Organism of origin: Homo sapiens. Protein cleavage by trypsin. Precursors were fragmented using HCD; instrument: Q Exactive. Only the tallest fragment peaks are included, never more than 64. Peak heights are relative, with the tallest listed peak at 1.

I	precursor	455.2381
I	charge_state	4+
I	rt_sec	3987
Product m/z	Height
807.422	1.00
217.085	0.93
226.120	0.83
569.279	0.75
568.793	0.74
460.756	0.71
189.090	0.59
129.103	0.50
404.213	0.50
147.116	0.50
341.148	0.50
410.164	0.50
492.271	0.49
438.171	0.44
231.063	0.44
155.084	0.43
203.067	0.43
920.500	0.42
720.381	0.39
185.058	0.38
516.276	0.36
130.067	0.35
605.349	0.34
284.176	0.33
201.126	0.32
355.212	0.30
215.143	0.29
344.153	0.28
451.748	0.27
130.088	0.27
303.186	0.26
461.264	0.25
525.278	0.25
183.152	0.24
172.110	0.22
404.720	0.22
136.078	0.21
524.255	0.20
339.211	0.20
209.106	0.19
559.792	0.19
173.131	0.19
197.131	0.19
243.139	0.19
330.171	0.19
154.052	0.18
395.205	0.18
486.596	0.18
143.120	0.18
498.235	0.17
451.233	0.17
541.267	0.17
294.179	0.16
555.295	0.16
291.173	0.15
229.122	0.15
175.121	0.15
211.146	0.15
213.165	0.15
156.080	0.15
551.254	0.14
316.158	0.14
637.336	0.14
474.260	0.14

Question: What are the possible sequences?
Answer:
- DDLPGALSELSDLHAHK (0.99)

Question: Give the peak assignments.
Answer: 129.103 = y1-H2O | 130.088 = y1-NH3 | 147.116 = y1 | 203.067 = a2 | 226.120 = internal PGA | 231.063 = b2 | 284.176 = y2 | 303.186 = y5^2+ | 330.171 = internal LSE | 344.153 = b3 | 355.212 = y3 | 395.205 = y7-H2O^2+ | 404.213 = y7^2+ | 451.748 = y8-H2O^2+ | 460.756 = y8^2+ | 474.260 = y4-H2O | 492.271 = y4 | 516.276 = y9-H2O^2+ | 525.278 = y9^2+ | 551.254 = b6-H2O | 559.792 = y10-H2O^2+ | 568.793 = y10^2+ | 720.381 = y6 | 807.422 = y7 | 920.500 = y8

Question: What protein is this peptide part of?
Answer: Hemoglobin subunit alpha (HBA, P01966, Bos taurus), residues 75 to 91.

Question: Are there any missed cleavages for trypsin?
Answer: No missed cleavages.

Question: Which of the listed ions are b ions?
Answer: b2 and b3.

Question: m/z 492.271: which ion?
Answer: m/z 492.271 is due to y4, that is, the last 4 residues (HAHK), charge 1+.